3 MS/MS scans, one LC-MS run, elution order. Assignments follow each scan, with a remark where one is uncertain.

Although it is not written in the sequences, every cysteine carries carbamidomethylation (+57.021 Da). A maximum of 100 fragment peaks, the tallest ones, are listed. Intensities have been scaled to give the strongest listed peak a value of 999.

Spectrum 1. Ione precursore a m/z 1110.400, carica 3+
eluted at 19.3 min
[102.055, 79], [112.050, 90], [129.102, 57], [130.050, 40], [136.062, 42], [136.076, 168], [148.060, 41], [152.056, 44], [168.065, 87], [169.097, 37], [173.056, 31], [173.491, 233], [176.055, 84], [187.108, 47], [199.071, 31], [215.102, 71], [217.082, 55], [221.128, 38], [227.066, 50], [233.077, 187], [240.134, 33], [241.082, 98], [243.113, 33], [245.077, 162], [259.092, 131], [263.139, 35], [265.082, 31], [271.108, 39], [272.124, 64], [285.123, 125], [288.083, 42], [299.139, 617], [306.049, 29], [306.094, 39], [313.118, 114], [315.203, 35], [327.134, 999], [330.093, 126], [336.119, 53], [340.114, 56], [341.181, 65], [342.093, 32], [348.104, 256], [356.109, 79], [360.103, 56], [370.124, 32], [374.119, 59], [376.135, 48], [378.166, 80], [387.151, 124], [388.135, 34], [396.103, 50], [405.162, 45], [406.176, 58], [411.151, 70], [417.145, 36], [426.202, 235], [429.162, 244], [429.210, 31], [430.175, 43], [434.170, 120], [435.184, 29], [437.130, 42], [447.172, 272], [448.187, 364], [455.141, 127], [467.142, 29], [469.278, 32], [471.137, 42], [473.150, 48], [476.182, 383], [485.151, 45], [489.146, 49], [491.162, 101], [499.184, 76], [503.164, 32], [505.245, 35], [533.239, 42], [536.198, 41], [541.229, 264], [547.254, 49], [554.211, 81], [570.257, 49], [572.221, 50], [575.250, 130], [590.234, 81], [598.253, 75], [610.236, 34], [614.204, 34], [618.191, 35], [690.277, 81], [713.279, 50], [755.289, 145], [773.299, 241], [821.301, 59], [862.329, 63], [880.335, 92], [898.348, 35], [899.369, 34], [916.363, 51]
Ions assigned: no assignments
Match: not identified

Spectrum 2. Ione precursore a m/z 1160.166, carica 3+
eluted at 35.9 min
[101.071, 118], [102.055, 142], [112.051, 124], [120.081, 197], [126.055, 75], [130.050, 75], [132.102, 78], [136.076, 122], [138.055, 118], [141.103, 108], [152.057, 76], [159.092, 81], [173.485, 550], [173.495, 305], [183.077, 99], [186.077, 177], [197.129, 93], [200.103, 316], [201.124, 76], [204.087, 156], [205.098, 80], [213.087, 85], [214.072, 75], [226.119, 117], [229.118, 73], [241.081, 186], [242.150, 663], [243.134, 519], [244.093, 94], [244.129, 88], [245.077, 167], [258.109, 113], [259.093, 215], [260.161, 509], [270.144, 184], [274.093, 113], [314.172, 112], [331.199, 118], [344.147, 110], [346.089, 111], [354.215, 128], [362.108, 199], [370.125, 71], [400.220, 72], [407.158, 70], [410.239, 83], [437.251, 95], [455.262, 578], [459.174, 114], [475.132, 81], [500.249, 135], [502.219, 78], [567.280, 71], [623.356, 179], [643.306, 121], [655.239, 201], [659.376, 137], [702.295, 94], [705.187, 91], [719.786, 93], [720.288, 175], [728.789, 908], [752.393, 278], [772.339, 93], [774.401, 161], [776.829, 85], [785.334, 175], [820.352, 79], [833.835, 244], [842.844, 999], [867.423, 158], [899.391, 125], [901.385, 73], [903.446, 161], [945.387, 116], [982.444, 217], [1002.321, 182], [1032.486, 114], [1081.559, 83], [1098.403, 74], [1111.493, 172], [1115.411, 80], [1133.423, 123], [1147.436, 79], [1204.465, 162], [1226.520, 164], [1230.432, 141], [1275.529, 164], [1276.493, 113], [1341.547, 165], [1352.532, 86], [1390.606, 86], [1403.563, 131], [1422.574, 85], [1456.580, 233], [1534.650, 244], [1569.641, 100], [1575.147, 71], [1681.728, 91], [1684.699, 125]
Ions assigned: no assignments
Match: no confident match

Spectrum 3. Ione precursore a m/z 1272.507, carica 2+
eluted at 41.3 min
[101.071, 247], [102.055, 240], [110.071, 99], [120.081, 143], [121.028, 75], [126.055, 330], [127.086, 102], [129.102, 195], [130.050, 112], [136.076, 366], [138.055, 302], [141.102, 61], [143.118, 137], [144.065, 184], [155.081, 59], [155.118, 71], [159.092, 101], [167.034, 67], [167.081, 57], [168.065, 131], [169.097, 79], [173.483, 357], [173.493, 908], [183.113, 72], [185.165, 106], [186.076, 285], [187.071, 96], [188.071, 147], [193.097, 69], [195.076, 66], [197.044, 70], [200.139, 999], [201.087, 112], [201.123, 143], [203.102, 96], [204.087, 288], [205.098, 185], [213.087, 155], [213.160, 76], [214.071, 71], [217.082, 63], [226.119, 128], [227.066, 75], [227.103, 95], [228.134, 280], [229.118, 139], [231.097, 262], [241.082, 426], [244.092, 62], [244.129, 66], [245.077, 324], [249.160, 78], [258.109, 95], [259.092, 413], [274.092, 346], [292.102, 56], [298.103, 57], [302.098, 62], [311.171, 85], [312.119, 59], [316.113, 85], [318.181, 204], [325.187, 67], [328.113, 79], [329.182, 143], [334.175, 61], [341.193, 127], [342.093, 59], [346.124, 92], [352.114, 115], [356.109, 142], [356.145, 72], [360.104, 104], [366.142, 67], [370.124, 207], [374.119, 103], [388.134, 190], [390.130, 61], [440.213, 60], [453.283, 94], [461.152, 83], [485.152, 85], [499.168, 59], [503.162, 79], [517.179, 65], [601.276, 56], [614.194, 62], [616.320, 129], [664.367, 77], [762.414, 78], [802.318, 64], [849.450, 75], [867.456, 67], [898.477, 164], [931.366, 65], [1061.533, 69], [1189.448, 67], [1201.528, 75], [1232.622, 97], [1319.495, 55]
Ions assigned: no assignments
Match: unassigned

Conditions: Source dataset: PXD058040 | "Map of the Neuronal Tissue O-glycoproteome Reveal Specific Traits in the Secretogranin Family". Sample source (organism): Homo sapiens. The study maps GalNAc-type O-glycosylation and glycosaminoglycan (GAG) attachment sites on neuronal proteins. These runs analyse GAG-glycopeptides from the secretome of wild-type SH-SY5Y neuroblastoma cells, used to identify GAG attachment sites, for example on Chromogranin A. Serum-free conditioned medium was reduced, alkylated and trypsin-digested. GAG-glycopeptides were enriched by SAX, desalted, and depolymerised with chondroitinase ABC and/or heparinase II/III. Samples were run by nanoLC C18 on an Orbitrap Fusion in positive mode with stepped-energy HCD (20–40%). Experimental condition: strain: SH-SY5Y; material: conditioned culture medium (secretome); genotype: wild type; medium: serum-free RPMI. Digestion: trypsin. The peptide ions were fragmented by HCD; the mass spectrometer was Orbitrap Fusion.